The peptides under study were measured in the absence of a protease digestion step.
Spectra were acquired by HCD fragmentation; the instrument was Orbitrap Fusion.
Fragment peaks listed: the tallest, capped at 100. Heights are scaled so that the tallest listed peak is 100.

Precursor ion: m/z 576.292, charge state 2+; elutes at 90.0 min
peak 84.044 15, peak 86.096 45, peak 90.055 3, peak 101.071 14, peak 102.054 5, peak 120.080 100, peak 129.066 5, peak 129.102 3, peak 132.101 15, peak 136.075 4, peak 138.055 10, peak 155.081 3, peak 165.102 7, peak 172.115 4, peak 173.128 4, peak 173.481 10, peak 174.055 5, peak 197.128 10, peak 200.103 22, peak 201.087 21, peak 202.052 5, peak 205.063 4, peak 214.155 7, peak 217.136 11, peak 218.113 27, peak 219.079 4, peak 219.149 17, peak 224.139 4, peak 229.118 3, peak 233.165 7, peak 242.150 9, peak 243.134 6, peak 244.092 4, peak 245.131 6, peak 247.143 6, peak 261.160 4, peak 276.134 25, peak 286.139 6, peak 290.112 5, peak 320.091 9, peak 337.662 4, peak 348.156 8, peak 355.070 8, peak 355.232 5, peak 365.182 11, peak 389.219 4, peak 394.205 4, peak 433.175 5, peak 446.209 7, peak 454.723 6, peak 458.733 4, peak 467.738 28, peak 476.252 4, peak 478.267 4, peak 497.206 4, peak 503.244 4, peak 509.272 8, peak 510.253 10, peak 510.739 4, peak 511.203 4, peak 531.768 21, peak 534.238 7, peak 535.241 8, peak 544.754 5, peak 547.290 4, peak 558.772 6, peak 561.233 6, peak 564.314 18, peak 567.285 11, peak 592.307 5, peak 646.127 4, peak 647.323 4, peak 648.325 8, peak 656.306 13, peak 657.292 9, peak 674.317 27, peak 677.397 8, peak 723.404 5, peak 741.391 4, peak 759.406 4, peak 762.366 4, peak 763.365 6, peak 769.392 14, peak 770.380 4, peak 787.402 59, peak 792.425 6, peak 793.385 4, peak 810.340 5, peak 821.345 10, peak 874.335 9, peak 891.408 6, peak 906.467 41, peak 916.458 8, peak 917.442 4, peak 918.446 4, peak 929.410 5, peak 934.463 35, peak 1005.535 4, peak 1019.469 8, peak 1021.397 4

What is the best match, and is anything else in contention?
QLLDGM(ox)IFQA (confidence 99%)

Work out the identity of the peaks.
- Imm-Q-NH3, 84.044
- Imm-L/I, 86.096
- y1, 90.055
- a1, 101.071
- Imm-F, 120.080
- y2-H2O, 200.103
- y2-NH3, 201.087
- int(GM(ox)), 205.063
- a2, 214.155
- y2, 218.113
- b2-H2O, 224.139
- int(LD), 229.118
- int(IF-CO), 233.165
- b2, 242.150
- int(IF), 261.160
- int(FQ), 276.134
- int(LDG), 286.139
- int(DGM(ox)), 320.091
- y3-NH3, 348.156
- b3, 355.232
- y3, 365.182
- int(IFQ), 389.219
- int(LDGM(ox)), 433.175
- y4, 478.267
- b5-H2O, 509.272
- b5-NH3, 510.253
- parent-H2O(2+), 567.285
- b6-H2O, 656.306
- b6-NH3, 657.292
- b6, 674.317
- b7-CH4SO, 723.404
- a7, 759.406
- b7-H2O, 769.392
- b7-NH3, 770.380
- b7, 787.402
- b8-H2O, 916.458
- b8-NH3, 917.442
- b8-NH3+i, 918.446
- b8, 934.463
Apparently also in the isolation window: FVNDIFERI, 2+, precursor 576.81. Ions: y1 132.101, b2 247.143, y4 564.314, y5 677.397, y6 792.425, y7 906.467, y8 1005.535